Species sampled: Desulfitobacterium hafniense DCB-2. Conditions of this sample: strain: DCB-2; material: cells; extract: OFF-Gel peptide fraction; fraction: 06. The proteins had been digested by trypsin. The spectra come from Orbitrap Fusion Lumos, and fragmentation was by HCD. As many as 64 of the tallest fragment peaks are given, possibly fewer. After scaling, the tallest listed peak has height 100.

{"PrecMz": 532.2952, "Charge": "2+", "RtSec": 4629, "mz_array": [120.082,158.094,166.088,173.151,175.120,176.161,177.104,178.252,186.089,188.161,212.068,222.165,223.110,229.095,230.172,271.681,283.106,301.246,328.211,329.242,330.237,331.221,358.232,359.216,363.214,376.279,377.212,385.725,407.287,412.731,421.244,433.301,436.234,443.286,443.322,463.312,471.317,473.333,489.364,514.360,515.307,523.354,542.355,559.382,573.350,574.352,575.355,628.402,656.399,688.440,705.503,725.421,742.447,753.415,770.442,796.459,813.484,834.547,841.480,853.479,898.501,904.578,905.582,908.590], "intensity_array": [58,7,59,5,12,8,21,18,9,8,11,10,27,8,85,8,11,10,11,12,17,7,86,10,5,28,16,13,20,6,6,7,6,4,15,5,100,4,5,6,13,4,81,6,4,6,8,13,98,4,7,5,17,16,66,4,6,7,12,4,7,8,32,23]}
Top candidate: [TMT6plex]-QIANNAGF (0.99)
Molecular formula: C44[13C]4H75N12[15N]O14
Error: +9.2 ppm
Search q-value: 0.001
Protein: Chaperonin GroEL (groEL, B8FNT7)
Position in protein: 450-457
Organism: Desulfitobacterium hafniense
Cleavage: one end was not made by the enzyme
Matched peaks: 120.082 immonium F, 158.094 internal AN-CO, 166.088 y1, 186.089 internal AN, 223.110 y2, 229.095 internal NN, 230.172 intact tag, 330.237 a1, 358.232 b1, 443.322 a2, 471.317 b2, 514.360 a3, 542.355 b3, 628.402 a4, 656.399 b4, 742.447 a5, 753.415 b5-NH3, 770.442 b5, 813.484 a6, 841.480 b6, 898.501 b7